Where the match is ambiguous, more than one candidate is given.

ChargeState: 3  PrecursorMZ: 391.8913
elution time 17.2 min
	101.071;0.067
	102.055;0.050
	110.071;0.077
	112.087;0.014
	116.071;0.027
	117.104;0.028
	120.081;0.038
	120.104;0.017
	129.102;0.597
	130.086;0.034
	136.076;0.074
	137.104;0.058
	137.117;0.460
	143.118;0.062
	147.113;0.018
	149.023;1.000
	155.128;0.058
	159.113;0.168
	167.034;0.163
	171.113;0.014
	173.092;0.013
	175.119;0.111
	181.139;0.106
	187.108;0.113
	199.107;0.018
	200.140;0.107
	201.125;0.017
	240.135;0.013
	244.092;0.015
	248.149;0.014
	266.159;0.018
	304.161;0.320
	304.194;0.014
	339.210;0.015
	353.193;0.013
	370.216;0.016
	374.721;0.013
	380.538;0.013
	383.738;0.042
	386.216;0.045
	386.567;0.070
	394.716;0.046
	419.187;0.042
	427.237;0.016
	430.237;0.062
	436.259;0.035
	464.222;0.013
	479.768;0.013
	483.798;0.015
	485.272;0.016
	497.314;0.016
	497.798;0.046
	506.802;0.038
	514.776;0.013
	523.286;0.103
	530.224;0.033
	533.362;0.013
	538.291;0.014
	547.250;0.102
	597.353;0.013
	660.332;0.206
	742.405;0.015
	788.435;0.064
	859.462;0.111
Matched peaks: 175.119 -> y1; 304.161 -> y2; 419.187 -> y3; 547.250 -> y4; 660.332 -> y5; 788.435 -> y6; 394.716 -> y6^2; 859.462 -> y7; 430.237 -> y7^2; 479.768 -> y8^2; 523.286 -> y9^2; 530.224 -> y4-NH3; 514.776 -> y9-NH3^2; 199.107 -> b2-NH3; 497.314 -> b5-NH3; 427.237 -> b8-NH3^2; 386.216 -> precursor-NH3^3; 485.272 -> int KLQD; 101.071 -> imm(Q); 102.055 -> imm(E); 112.087 -> imm(R-NH3)
Peptide call: KSVAKLQDER - confident, 99%
Error: +0.6 ppm
Neutral mass: 1172.652 Da
Order not shown by the fragments: none

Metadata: This one is from Homo sapiens. Sample details: strain: MCF-7; material: cell lysate; method: SILAC, Q Exactive; silac pair: MCF-7 vs MCF-7 control. Enzyme: trypsin. Fragmentation technique: HCD.